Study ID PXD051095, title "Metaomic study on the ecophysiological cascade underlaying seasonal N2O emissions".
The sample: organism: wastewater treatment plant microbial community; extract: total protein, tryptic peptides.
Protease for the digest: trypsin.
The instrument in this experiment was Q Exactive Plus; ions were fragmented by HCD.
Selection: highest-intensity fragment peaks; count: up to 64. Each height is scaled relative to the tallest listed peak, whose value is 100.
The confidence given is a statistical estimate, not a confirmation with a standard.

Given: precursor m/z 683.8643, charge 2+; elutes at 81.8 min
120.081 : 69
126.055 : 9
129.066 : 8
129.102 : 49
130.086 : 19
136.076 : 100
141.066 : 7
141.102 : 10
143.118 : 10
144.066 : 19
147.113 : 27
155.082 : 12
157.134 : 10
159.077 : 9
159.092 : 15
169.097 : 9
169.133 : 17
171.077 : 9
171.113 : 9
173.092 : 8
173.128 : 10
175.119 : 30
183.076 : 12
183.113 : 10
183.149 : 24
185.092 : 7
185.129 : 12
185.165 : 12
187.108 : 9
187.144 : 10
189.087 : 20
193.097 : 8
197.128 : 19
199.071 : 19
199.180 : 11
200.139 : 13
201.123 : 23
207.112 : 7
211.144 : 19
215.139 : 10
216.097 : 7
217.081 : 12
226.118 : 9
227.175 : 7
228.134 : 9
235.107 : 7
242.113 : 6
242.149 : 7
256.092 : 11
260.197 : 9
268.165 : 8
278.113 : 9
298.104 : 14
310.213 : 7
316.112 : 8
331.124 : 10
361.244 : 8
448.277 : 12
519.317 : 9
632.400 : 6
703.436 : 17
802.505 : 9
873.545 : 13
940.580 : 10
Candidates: {"DTGGYAVALASTLK": 0.99}
Modifications: none | Precursor error: +0.0 ppm | Matched intensity: 40% | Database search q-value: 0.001
Identified fragments: immonium Y (136.076), y1-H2O (129.102), y1 (147.113), a2 (189.087), y1-NH3 (130.086), b2-H2O (199.071), y7 (703.436), y9 (873.545), b2 (217.081), y4 (448.277), b3-H2O (256.092), b4 (331.124), y8 (802.505), y2 (260.197), int(GGY) (278.113), y5 (519.317), y3 (361.244), int(TGG) (216.097), int(AVA) (242.149), y6 (632.400)